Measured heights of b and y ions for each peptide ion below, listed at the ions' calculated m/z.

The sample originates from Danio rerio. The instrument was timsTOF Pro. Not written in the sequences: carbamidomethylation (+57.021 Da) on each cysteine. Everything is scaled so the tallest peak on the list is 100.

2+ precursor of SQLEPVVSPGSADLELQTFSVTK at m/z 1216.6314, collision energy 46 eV
216.098 77 b2
329.182 52 b3
347.229 23 y3
434.261 36 y4
458.225 81 b4
555.277 30 b5
581.329 68 y5
654.346 64 b6
682.377 44 y6
753.414 100 b7
810.436 31 y7
840.446 78 b8
923.520 29 y8
937.499 35 b9
994.520 40 b10
1052.562 45 y9
1081.552 37 b11
1152.589 20 b12
1165.646 8 y10
1267.616 8 b13
1592.817 20 y15
1679.849 30 y16

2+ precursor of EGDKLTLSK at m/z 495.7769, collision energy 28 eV
234.145 51 y2
347.229 50 y3
430.193 20 b4
448.277 71 y4
543.277 62 b5
561.361 100 y5
644.325 52 b6
689.456 44 y6
757.409 33 b7
804.483 35 y7
844.441 23 b8
861.504 44 y8

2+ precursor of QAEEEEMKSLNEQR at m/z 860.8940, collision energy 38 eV
303.178 31 y2
329.146 100 b3
432.220 72 y3
458.188 68 b4
546.263 69 y4
587.231 15 b5
659.347 44 y5
716.273 36 b6
746.379 54 y6
847.314 28 b7
874.474 72 y7
1005.515 50 y8
1062.441 27 b9
1134.557 14 y9
1289.568 36 b11
1521.685 12 y12

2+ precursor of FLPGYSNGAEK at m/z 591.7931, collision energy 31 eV
261.160 6 b2
276.155 6 y2
347.193 13 y3
358.213 3 b3
404.214 22 y4
415.234 1 b4
518.257 26 y5
578.297 3 b5
605.289 52 y6
768.352 28 y7
779.372 5 b7
825.374 87 y8
907.431 1 b9
922.427 100 y9
1035.510 2 y10

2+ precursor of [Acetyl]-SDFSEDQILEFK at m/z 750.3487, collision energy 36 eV
245.077 25 b2
294.181 56 y2
392.145 50 b3
423.224 100 y3
479.177 75 b4
536.308 73 y4
608.220 33 b5
649.392 25 y5
723.247 17 b6
777.451 12 y6
851.305 18 b7
892.477 30 y7
964.389 10 b8
1021.520 11 y8
1077.474 15 b9
1108.552 21 y9

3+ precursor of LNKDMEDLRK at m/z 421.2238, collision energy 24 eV
228.134 24 b2
266.166 22 y4 2+
303.214 20 y2
330.687 9 y5 2+
356.229 14 b3
366.173 10 b6 2+
396.208 30 y6 2+
416.298 100 y3
453.721 35 y7 2+
471.256 11 b4
517.769 40 y8 2+
531.325 55 y4
558.279 20 b9 2+
574.790 56 y9 2+
602.297 3 b5
660.367 45 y5
731.339 10 b6
791.408 37 y6
846.366 13 b7
906.435 45 y7

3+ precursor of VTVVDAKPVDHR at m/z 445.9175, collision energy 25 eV
201.123 12 b2
300.192 13 b3
312.167 24 y5 2+
312.178 34 y2
357.213 4 b7 2+
376.214 47 y6 2+
399.260 12 b4
411.733 28 y7 2+
427.205 19 y3
469.246 24 y8 2+
514.287 5 b5
518.780 45 y9 2+
526.273 20 y4
568.315 44 y10 2+
581.317 25 b11 2+
618.838 22 y11 2+
623.326 100 y5
751.421 8 y6
822.458 27 y7
937.485 18 y8
1036.553 20 y9

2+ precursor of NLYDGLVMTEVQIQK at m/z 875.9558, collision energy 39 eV
228.134 45 b2
275.171 28 y2
388.255 25 y3
391.198 75 b3
506.225 25 b4
516.314 26 y4
563.246 55 b5
615.382 64 y5
676.330 100 b6
744.425 32 y6
775.398 27 b7
845.473 44 y7
906.439 39 b8
976.513 48 y8
1007.487 53 b9
1075.582 33 y9
1136.529 24 b10
1188.666 52 y10
1360.714 11 y12